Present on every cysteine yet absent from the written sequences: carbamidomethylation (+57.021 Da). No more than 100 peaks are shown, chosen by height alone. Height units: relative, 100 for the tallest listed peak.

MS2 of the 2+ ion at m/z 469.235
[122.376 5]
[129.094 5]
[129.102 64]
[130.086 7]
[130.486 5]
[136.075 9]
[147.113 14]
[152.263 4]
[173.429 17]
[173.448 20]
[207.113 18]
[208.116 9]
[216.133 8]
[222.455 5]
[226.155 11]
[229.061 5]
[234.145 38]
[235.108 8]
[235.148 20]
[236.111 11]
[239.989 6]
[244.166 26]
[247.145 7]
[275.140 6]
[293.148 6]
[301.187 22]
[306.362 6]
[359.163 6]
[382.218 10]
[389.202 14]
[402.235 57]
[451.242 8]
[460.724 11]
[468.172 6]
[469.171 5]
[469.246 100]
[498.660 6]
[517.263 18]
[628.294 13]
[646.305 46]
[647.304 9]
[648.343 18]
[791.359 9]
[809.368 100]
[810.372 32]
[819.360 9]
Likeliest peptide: KYEDTGPK
Match probability: 0.99
Alternatives: nothing close
Calculated mass: 936.4553 Da
Explained intensity: 54%
Cleavages seen: 7 of 7
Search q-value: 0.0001
Protein: Calmegin (Clgn, P52194)
Protein positions: 499-506
Taxon: Mus musculus
Order not fixed by the main ion series: none
Labelled peaks: y7 at 809.368, y1-18 at 129.102, y4 at 402.235, y6 at 646.305, y7 M+1 at 810.372, y2 at 244.166, y3 at 301.187, y5 at 517.263, y1 at 147.113, y6-18 at 628.294, p-17^2 at 460.724, y2-18 at 226.155, imm(Y) at 136.075, y6 M+1 at 647.304, b7 at 791.359, y1-17 at 130.086, b2-17 at 275.140

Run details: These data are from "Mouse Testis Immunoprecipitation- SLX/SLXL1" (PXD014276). In terms of species, the sample is from Mus musculus. Enzyme used for proteolysis: trypsin. Fragmentation was carried out by HCD.